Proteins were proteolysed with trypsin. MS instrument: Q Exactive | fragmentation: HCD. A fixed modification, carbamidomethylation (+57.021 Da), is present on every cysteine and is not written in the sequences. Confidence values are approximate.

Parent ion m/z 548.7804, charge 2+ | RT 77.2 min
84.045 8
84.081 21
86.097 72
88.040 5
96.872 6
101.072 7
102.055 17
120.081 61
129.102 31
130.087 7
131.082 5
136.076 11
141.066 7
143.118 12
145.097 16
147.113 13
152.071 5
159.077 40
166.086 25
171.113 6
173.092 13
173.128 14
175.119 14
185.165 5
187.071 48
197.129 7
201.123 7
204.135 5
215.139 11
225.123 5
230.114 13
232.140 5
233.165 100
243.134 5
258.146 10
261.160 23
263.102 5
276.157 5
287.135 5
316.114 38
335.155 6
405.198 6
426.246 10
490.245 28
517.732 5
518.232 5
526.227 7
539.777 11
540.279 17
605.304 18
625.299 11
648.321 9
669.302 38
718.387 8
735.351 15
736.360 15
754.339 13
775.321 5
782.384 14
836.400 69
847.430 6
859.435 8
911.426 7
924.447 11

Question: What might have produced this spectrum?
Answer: FITSGSVEEK, 0.99

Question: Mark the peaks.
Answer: 84.05 -> imm. E-H2O; 84.08 -> imm. K-NH3; 86.10 -> imm. L/I; 102.06 -> imm. E; 120.08 -> imm. F; 129.10 -> y1-H2O; 130.09 -> y1-NH3; 147.11 -> y1; 233.17 -> a2; 258.15 -> y2-H2O; 261.16 -> b2; 276.16 -> y2; 405.20 -> y3; 539.78 -> prec-H2O^2+; 648.32 -> y6; 735.35 -> y7; 836.40 -> y8

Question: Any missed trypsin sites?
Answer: Count: 0.

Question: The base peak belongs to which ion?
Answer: The ion at m/z 233.165 is a2, corresponding to the first 2 residues (FI), charge 1+, minus CO.

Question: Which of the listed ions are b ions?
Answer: b2.